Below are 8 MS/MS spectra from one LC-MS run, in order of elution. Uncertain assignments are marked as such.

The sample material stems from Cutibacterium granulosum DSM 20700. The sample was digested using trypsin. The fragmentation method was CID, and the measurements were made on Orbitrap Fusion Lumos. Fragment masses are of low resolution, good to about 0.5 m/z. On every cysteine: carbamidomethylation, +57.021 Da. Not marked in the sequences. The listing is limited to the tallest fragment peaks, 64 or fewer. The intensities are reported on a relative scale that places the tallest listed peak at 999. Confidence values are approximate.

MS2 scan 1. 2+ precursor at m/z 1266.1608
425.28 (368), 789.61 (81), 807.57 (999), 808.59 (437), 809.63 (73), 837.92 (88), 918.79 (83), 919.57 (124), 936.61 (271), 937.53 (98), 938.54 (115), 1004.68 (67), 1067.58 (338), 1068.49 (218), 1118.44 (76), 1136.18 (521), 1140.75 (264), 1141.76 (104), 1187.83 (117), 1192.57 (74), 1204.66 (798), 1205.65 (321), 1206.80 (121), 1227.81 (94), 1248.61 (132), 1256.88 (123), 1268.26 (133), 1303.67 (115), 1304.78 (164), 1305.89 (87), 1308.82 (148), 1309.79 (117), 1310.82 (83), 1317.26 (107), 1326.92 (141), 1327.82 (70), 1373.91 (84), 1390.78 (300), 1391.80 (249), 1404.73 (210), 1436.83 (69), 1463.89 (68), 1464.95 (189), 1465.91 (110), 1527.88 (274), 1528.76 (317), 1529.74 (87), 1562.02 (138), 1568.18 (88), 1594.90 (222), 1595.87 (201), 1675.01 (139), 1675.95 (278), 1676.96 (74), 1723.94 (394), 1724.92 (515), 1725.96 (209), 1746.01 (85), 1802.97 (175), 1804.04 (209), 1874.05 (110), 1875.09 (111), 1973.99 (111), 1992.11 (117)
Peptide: LFPLSVAGAFHSVHMEPAVDHLR at M+1
Chance of being right: 99%
Formula: C116H176N32O30S
Theoretical neutral mass: 2529.2951 Da
Observed mass: 2530.307 Da (M+1 peak)
Residues whose order the peaks leave open: L1-V6, P17-D20, H21-R23
Ions assigned: 425.28 [y_3+ +HLR], 807.57 [y_7+], 936.61 [y_8+ +E], 1067.58 [y_9+ +M], 1204.66 [y_10+ +H], 1303.67 [y_11+ +V], 1390.78 [y_12+ +S], 1527.88 [y_13+ +H], 1675.01 [y_14+ +F], 837.92 [y_14++], 1746.01 [y_15+ +A], 1802.97 [y_16+ +G], 1874.05 [y_17+ +A], 1140.75 [b_11+], 1227.81 [b_12+ +S], 1326.92 [b_13+ +V], 1463.89 [b_14+ +H], 1594.90 [b_15+ +M], 1723.94 [b_16+ +E], 919.57 [y_8-NH3+], 1308.82 [b_13-H2O+], 1256.88 [precursor-H2O++], 808.59 [y_7+ iso1], 937.53 [y_8+ iso1], 1068.49 [y_9+ iso1], 1141.76 [b_11+ iso1], 1205.65 [y_10+ iso1], 1309.79 [b_13-H2O+ iso1], 1327.82 [b_13+ iso1], 1391.80 [y_12+ iso1], 1528.76 [y_13+ iso1], 1595.87 [b_15+ iso1], 1724.92 [b_16+ iso1], 1804.04 [y_16+ iso1], 1875.09 [y_17+ iso1]

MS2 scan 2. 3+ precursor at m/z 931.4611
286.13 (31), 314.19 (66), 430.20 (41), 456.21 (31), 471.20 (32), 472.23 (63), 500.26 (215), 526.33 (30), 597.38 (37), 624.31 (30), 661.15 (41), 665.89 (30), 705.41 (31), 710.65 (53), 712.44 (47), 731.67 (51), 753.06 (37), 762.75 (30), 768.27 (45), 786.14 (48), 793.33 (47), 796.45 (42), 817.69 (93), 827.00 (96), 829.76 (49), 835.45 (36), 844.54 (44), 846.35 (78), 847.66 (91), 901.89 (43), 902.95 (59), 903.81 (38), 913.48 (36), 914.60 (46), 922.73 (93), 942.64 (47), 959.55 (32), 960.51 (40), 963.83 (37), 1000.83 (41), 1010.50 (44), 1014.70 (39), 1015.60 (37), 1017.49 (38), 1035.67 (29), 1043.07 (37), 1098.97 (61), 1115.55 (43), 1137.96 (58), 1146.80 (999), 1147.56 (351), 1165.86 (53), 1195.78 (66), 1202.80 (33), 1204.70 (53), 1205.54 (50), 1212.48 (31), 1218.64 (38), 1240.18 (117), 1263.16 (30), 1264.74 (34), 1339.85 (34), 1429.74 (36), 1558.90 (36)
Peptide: no peptide assigned
Observed mass: 2791.361 Da

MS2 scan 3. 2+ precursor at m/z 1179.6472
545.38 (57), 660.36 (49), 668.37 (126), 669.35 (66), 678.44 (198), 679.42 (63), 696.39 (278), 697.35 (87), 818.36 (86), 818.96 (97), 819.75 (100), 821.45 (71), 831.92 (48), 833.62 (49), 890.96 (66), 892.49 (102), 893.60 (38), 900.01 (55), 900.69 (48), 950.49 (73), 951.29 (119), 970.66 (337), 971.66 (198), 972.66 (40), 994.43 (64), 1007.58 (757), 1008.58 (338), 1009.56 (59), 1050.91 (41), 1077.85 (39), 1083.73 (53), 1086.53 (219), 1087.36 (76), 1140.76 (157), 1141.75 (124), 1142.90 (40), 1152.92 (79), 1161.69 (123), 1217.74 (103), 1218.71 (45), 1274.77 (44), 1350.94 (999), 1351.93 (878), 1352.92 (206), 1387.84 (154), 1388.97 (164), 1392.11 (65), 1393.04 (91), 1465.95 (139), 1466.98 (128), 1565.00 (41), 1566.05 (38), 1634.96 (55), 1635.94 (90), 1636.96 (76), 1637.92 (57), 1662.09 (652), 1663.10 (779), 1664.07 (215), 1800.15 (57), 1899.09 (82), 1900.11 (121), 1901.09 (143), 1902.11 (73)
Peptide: ADAISTHPVDPIGLPQTVATVVR at M+1
Chance of being right: 99%
Formula: C104H173N29O33
Theoretical neutral mass: 2356.2751 Da
From protein: Transcriptional regulator (L860_01770, A0A9X5LUU3)
Observed mass: 2357.280 Da (M+1 peak)
Residues whose order the peaks leave open: A1-A3, P11-I12, P15-V18, A19-R23
Ions assigned: 545.38 [y_5+], 970.66 [y_9+], 1083.73 [y_10+ +L], 1140.76 [y_11+ +G], 1350.94 [y_13+ +PI], 1465.95 [y_14+ +D], 1565.00 [y_15+ +V], 1662.09 [y_16+ +P], 900.01 [y_17++ +H], 1900.11 [y_18+ +T], 994.43 [y_19++ +S], 1050.91 [y_20++ +I], 696.39 [b_7+], 892.49 [b_9+ +PV], 1007.58 [b_10+ +D], 1217.74 [b_12+ +PI], 1274.77 [b_13+ +G], 1387.84 [b_14+ +L], 678.44 [b_7-H2O+], 668.37 [a_7+], 1086.53 [b_11-H2O+ or y_21++], 697.35 [b_7+ iso1], 893.60 [b_9+ iso1], 971.66 [y_9+ iso1], 1008.58 [b_10+ iso1], 1141.75 [y_11+ iso1], 1218.71 [b_12+ iso1], 1351.93 [y_13+ iso1], 1388.97 [b_14+ iso1], 1466.98 [y_14+ iso1], 1566.05 [y_15+ iso1], 1663.10 [y_16+ iso1], 1901.09 [y_18+ iso1]

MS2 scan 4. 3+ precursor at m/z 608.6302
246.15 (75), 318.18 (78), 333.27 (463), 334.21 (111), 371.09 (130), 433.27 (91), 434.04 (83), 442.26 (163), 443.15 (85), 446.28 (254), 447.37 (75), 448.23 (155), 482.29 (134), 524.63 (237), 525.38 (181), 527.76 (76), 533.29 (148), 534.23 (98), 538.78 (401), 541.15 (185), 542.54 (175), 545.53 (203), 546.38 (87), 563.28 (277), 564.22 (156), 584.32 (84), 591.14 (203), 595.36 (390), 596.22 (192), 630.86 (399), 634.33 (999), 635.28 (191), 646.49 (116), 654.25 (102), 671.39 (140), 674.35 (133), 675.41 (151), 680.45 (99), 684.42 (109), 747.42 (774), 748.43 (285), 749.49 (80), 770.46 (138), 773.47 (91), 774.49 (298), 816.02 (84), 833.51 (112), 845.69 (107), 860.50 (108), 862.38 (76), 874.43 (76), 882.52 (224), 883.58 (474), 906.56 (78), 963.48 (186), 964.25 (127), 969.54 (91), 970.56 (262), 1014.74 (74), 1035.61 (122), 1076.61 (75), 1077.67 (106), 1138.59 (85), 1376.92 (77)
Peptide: LHYAFAEMLLADGDEK at M+1
Chance of being right: 90%
Formula: C82H123N19O26S
Theoretical neutral mass: 1821.8607 Da
From protein: Tetratricopeptide repeat protein (L860_03310, A0A9X5LU48)
Observed mass: 1822.869 Da (M+1 peak)
Residues whose order the peaks leave open: L1-M8, G13-D14, E15-K16
Ions assigned: 448.23 [y_4+], 563.28 [y_5+ +D], 634.33 [y_6+ +A], 747.42 [y_7+ +L], 860.50 [y_8+ +L], 963.48 [b_8+], 482.29 [b_8++], 1076.61 [b_9+ +L], 538.78 [b_9++], 595.36 [b_10++ +L], 630.86 [b_11++ +A], 774.49 [b_14++ +DGD], 675.41 [a_6+], 635.28 [y_6+ iso1], 748.43 [y_7+ iso1]

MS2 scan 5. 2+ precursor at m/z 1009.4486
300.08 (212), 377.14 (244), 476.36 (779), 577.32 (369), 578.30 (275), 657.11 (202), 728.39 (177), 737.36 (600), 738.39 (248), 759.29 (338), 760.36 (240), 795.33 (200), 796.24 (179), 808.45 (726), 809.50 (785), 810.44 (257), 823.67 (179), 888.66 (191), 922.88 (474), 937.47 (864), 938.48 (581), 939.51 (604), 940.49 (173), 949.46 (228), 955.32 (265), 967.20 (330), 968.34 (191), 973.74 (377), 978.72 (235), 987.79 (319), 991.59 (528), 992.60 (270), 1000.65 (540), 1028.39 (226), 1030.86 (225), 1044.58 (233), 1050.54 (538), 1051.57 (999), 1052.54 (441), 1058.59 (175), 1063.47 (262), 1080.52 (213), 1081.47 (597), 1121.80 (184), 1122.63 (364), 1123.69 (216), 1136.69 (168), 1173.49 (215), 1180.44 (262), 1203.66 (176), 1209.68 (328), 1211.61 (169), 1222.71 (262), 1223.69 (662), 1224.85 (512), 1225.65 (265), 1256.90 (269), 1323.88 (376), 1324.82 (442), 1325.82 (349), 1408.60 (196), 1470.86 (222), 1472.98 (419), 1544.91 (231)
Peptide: SPSDCFTTALEACSIAMR at M+1
Chance of being right: 99%
Formula: C82H133N23O30S3
Theoretical neutral mass: 2015.8751 Da
Observed mass: 2016.883 Da (M+1 peak)
Residues whose order the peaks leave open: S1-C5, F6-T7, T8-A9, S14-I15, A16-R18
Ions assigned: 377.14 [y_3+ +AMR], 577.32 [y_5+ +SI], 737.36 [y_6+ +C], 808.45 [y_7+ +A], 937.47 [y_8+ +E], 1050.54 [y_9+ +L], 1222.71 [y_11+ +TA], 1470.86 [y_13+ +FT], 795.33 [b_7+], 1080.52 [b_10+ +TAL], 1209.68 [b_11+ +E], 949.46 [b_9-H2O+], 738.39 [y_6+ iso1], 938.48 [y_8+ iso1]

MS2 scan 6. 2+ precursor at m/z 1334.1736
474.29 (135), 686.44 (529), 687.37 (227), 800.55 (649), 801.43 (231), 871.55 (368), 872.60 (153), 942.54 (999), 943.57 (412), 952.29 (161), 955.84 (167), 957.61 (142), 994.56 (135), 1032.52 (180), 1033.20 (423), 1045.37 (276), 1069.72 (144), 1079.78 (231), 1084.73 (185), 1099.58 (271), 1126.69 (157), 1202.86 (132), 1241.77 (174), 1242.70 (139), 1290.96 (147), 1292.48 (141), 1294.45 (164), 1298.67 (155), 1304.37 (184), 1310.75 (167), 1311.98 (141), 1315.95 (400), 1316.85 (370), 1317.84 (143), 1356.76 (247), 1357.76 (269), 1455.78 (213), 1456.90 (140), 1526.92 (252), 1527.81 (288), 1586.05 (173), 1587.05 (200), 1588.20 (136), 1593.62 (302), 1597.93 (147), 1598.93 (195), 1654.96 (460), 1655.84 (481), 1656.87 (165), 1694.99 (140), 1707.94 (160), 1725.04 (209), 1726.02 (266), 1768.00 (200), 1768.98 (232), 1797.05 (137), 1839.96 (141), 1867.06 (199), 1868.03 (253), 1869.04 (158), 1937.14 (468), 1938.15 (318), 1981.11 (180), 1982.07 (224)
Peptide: GLAVVSDDAALGAAVDDAIAANPDVAER at M+1
Chance of being right: 99%
Formula: C112H184N32O43
Theoretical neutral mass: 2665.3195 Da
From protein: Aspartyl/glutamyl-tRNA(Asn/Gln) amidotransferase subunit B (gatB, A0A9X5LUB6)
Observed mass: 2666.333 Da (M+1 peak)
Residues whose order the peaks leave open: G1-D8, A18-I19, P23-D24, V25-R28
Ions assigned: 474.29 [y_4+], 686.44 [y_6+ +PD], 800.55 [y_7+ +N], 871.55 [y_8+ +A], 942.54 [y_9+ +A], 1126.69 [y_11+ +AI], 1241.77 [y_12+ +D], 1356.76 [y_13+ +D], 1455.78 [y_14+ +V], 1526.92 [y_15+ +A], 1597.93 [y_16+ +A], 1654.96 [y_17+ +G], 1768.00 [y_18+ +L], 955.84 [y_20++ +AA], 1069.72 [b_12+], 1310.75 [b_15+ +AAV], 1725.04 [b_19+], 1867.06 [b_21+ +AA], 1981.11 [b_22+ +N], 994.56 [b_11-H2O+], 687.37 [y_6+ iso1], 801.43 [y_7+ iso1], 872.60 [y_8+ iso1], 943.57 [y_9+ iso1], 1242.70 [y_12+ iso1], 1456.90 [y_14+ iso1], 1527.81 [y_15+ iso1], 1655.84 [y_17+ iso1], 1726.02 [b_19+ iso1], 1768.98 [y_18+ iso1], 1868.03 [b_21+ iso1], 1982.07 [b_22+ iso1]

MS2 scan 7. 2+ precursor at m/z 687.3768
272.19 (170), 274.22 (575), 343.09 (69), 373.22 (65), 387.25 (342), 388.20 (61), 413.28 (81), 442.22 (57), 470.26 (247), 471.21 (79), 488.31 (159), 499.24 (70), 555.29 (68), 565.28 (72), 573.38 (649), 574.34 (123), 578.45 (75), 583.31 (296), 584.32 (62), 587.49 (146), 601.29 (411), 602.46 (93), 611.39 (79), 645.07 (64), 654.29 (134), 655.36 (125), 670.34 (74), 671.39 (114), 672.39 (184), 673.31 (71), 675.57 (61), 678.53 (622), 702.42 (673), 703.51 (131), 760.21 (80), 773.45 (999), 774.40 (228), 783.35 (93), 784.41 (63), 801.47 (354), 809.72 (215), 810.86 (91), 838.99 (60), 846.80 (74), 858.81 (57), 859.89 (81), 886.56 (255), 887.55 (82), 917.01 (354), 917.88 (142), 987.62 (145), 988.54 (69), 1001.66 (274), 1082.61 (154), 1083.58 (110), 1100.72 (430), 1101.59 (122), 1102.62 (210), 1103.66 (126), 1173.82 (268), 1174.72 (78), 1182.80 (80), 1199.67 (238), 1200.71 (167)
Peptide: SLATDIAEWLVR
Chance of being right: 99%
Formula: C62H100N16O19
Theoretical neutral mass: 1372.7351 Da
Error: +2.9 ppm
From protein: Argininosuccinate lyase (argH, A0A9X5LU73)
Observed mass: 1372.739 Da
Residues whose order the peaks leave open: S1-L2
Ions assigned: 274.22 [y_2+ +VR], 387.25 [y_3+ +L], 573.38 [y_4+ +W], 702.42 [y_5+ +E], 773.45 [y_6+ +A], 886.56 [y_7+ +I], 1001.66 [y_8+ +D], 1102.62 [y_9+ +T], 587.49 [y_10++ +A], 272.19 [b_3+ +SLA], 373.22 [b_4+ +T], 488.31 [b_5+ +D], 601.29 [b_6+ +I], 672.39 [b_7+ +A], 801.47 [b_8+ +E], 987.62 [b_9+ +W], 1100.72 [b_10+ +L], 1199.67 [b_11+ +V], 555.29 [y_4-H2O+], 578.45 [y_10-H2O++], 470.26 [b_5-H2O+], 583.31 [b_6-H2O+], 654.29 [b_7-H2O+], 783.35 [b_8-H2O+], 1082.61 [b_10-H2O+], 678.53 [precursor-H2O++], 388.20 [y_3+ iso1], 574.34 [y_4+ iso1], 584.32 [b_6-H2O+ iso1], 602.46 [b_6+ iso1], 673.31 [b_7+ iso1], 703.51 [y_5+ iso1], 774.40 [y_6+ iso1], 887.55 [y_7+ iso1], 988.54 [b_9+ iso1], 1083.58 [b_10-H2O+ iso1], 1101.59 [b_10+ iso1], 1103.66 [y_9+ iso1], 1200.71 [b_11+ iso1]

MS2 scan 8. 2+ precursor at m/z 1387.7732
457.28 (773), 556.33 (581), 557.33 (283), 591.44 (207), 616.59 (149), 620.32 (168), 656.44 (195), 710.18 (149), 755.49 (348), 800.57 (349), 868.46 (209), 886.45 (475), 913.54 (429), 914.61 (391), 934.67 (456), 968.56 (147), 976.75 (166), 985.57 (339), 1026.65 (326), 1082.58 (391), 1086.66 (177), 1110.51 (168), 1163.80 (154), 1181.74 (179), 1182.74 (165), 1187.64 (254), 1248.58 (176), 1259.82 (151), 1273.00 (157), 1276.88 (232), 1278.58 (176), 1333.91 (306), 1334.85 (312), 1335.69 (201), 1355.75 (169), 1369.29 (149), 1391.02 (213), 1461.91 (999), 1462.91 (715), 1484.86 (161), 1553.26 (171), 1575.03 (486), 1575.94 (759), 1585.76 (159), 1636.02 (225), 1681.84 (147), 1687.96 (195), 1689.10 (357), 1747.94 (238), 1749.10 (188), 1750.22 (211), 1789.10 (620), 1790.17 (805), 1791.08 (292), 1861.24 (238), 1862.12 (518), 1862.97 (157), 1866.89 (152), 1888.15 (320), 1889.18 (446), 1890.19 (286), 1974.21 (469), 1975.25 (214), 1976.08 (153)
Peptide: TEQIETALVTLLAGGHLLLEDVPGVGK at M+1
Chance of being right: 99%
Formula: C124H209N31O40
Theoretical neutral mass: 2772.5273 Da
Observed mass: 2773.532 Da (M+1 peak)
Residues whose order the peaks leave open: T1-L8, H16-L17, E20-D21, P23-K27
Ions assigned: 457.28 [y_5+], 556.33 [y_6+ +V], 800.57 [y_8+ +ED], 913.54 [y_9+ +L], 1026.65 [y_10+ +L], 1276.88 [y_12+ +HL], 1333.91 [y_13+ +G], 1391.02 [y_14+ +G], 1461.91 [y_15+ +A], 1575.03 [y_16+ +L], 1687.96 [y_17+ +L], 1789.10 [y_18+ +T], 1888.15 [y_19+ +V], 886.45 [b_8+], 985.57 [b_9+ +V], 1086.66 [b_10+ +T], 1747.94 [b_17+], 1861.24 [b_18+ +L], 1974.21 [b_19+ +L], 1259.82 [y_12-NH3+], 755.49 [b_7-H2O+], 868.46 [b_8-H2O+], 968.56 [b_9-NH3+], 1181.74 [b_11-H2O+], 557.33 [y_6+ iso1], 1334.85 [y_13+ iso1], 1462.91 [y_15+ iso1], 1749.10 [b_17+ iso1], 1790.17 [y_18+ iso1], 1889.18 [y_19+ iso1], 1975.25 [b_19+ iso1]